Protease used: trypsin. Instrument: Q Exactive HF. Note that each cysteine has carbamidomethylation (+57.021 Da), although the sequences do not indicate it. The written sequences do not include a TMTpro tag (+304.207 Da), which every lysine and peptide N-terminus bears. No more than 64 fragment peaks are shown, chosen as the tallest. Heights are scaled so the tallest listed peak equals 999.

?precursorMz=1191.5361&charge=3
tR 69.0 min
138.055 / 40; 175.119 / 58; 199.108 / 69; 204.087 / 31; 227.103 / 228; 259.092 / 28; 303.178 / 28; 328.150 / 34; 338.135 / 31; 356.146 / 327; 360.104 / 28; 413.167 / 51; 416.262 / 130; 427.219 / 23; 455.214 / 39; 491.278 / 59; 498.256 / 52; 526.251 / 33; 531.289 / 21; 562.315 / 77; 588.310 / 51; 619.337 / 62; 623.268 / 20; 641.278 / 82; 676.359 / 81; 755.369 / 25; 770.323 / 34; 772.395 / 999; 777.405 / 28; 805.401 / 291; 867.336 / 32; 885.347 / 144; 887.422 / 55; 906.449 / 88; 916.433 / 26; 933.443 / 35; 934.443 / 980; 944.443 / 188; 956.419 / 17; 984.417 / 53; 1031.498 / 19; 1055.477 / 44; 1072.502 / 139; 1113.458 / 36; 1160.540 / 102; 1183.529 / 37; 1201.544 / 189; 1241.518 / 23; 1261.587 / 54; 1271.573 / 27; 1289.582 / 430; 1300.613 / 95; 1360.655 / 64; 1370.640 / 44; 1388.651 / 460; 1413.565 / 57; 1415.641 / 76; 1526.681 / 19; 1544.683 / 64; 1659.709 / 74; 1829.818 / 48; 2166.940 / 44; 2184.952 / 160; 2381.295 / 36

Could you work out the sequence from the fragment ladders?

The precursor, m/z 1191.5361 with charge state 3+, has neutral mass 3571.586 Da.

y-ion series, C-terminus onward, starting at 19.018 (water plus a proton):
y1 175.119: +156.101 = R
y2 303.178: +128.059 = Q
y3 416.262: +113.084 = L/I
y4 531.289: +115.027 = D
y5 588.310: +57.021 = G
y7 772.395: +184.085 = a gap that could be P + S
y8 887.422: +115.027 = D
y9 944.443: +57.021 = G
y10 1072.502: +128.059 = Q
y11 1201.544: +129.042 = E
y12 1300.613: +99.069 = V
y13 1415.641: +115.028 = D
y14 1544.683: +129.042 = E
y15 1659.709: +115.026 = D
y17 1829.818: +170.109 = a gap that could be A + V, or G + L/I
y? 2184.952: +355.134 = a gap, left open
From the final y ion to the full peptide (MH+): 1387.64 = a gap, left open

b ladder (N-terminus first), start = proton (1.007):
b? 491.278: +490.271 = a gap that could be W, or A + D, or E + G, after taking off the terminal +304.21
b? 562.315: +71.037 = A
b? 619.337: +57.022 = G
b? 676.359: +57.022 = G
b? 805.401: +129.042 = E
b? 934.443: +129.042 = E
b? 1031.498: +97.055 = P
b? 1160.540: +129.042 = E
b? 1289.582: +129.042 = E
b? 1388.651: +99.069 = V

That gives [490.271 Da]AGGEEPEEV[355.134 Da][170.109 Da]DEDVEQGD[184.085 Da]GDLQR; these steps do not settle the rest. L stands for leucine or isoleucine, which have the same mass.

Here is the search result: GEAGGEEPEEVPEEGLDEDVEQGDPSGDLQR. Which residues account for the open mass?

490.271 = [+304.2071]-GE (calculated 490.271)
355.134 = PEE (calculated 355.138)
170.109 = GL (calculated 170.106)
184.085 = PS (calculated 184.085)
Peptide mass: 3571.588 Da (calculated).

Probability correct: 99%
Fragment matches: 175.12: y1 | 199.11: int. EP-CO | 227.10: int. EP | 259.09: int. EE | 303.18: y2 | 338.14: int. EEP-H2O | 356.15: int. EEP | 360.10: int. DED | 413.17: int. GEEP | 416.26: y3 | 455.21: int. PEEV | 491.28: b2 | 526.25: int. PEEGL | 531.29: y4 | 562.32: b3 | 588.31: y5 | 619.34: b4 | 641.28: int. PEEGLD | 676.36: b5 | 755.37: y7-NH3 | 772.40: y7 | 777.41: a6 | 805.40: b6 | 887.42: y8 | 906.45: a7 | 916.43: b7-H2O | 934.44: b7 | 944.44: y9 | 1031.50: b8 | 1055.48: y10-NH3 | 1072.50: y10 | 1160.54: b9 | 1183.53: y11-H2O | 1201.54: y11 | 1261.59: a10 | 1289.58: b10 | 1300.61: y12 | 1360.66: a11 | 1370.64: b11-H2O | 1388.65: b11 | 1415.64: y13 | 1526.68: y14-H2O | 1544.68: y14 | 1659.71: y15 | 1829.82: y17 | 2166.94: y20-H2O | 2184.95: y20